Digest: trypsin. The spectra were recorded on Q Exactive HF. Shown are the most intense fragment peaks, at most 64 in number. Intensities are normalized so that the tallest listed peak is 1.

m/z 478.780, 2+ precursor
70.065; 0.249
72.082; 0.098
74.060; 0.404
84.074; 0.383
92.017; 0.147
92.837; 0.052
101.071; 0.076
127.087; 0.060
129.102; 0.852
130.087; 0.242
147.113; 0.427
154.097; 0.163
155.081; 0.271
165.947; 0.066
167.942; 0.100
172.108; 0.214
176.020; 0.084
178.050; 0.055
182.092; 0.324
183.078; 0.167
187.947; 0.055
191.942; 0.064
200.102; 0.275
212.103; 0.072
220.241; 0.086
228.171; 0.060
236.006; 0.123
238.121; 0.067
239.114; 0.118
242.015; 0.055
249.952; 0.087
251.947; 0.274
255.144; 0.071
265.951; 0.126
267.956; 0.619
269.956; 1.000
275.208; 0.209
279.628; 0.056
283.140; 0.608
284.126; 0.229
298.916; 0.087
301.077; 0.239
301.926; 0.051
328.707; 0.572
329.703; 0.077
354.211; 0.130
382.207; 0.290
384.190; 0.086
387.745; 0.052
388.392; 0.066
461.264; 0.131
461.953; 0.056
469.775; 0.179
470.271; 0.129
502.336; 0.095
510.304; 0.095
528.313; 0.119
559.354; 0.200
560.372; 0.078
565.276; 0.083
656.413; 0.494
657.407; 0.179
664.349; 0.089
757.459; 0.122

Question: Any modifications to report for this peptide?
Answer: No modifications to list.

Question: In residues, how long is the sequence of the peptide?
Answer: Its length is 10 residues.

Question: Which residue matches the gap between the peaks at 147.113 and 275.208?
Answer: Observed difference: 128.095. Matching residue: lysine (K). Residue mass: 128.095.

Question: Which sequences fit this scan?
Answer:
- QATPGGAVKK - confident

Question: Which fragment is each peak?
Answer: 129.102 y1-H2O, 283.140 b3-H2O, 328.707 y7^2, 656.413 y7, 147.113 y1, 74.060 immonium T, 182.092 b2-H2O, 382.207 PGGAV internal, 200.102 b2, 155.081 PG internal, 70.065 immonium P, 130.087 y1-NH3, 284.126 b3-NH3, 172.108 a2, 275.208 y2, 559.354 y6, 469.775 precursor-H2O^2, 183.078 b2-NH3, 470.271 precursor-NH3^2, 757.459 y8, 72.082 immonium V, 502.336 y5, 510.304 PGGAVK internal, 664.349 b8-H2O, 565.276 b7-H2O, 101.071 a1, 212.103 PGG internal, 228.171 VK internal, 127.087 PG-CO internal

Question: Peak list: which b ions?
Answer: b2.

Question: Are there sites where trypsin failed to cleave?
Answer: 1 in total, after K9.